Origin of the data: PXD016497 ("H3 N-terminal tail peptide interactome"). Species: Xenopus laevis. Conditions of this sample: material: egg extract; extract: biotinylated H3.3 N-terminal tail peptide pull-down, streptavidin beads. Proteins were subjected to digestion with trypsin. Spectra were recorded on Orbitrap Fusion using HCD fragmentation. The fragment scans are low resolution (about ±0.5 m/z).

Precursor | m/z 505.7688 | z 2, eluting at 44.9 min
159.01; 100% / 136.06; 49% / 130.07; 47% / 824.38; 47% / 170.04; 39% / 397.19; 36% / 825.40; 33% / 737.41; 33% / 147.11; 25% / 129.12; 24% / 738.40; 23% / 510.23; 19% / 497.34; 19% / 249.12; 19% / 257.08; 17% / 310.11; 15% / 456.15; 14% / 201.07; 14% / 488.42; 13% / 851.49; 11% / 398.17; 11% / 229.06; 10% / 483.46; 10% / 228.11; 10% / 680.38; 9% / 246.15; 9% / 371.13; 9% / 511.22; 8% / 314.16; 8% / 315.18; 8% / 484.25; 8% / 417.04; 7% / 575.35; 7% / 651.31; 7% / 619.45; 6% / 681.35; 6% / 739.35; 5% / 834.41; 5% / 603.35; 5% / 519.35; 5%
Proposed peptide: WSGGILSYK
Probability: 99%
Competing matches: nothing close
Elemental formula: C48H71N11O13
Share of listed intensity explained: 48%
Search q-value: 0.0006
Order taken from the database: G4-I5
Ion assignments:
159.01; 100% [?] / 136.06; 49% [immonium Y] / 130.07; 47% [y1-NH3] / 824.38; 47% [y8] / 170.04; 39% [?] / 397.19; 36% [y3] / 825.40; 33% [?] / 737.41; 33% [y7] / 147.11; 25% [y1] / 129.12; 24% [y1-H2O] / 738.40; 23% [?] / 510.23; 19% [y4] / 497.34; 19% [?] / 249.12; 19% [?] / 257.08; 17% [b2-NH3] / 310.11; 15% [y2] / 456.15; 14% [?] / 201.07; 14% [?] / 488.42; 13% [?] / 851.49; 11% [?] / 398.17; 11% [y3 M+1] / 229.06; 10% [?] / 483.46; 10% [?] / 228.11; 10% [?] / 680.38; 9% [y6] / 246.15; 9% [a2] / 371.13; 9% [?] / 511.22; 8% [y4 M+1] / 314.16; 8% [b3-NH3] / 315.18; 8% [?] / 484.25; 8% [?] / 417.04; 7% [?] / 575.35; 7% [?] / 651.31; 7% [?] / 619.45; 6% [?] / 681.35; 6% [?] / 739.35; 5% [?] / 834.41; 5% [?] / 603.35; 5% [?] / 519.35; 5% [?]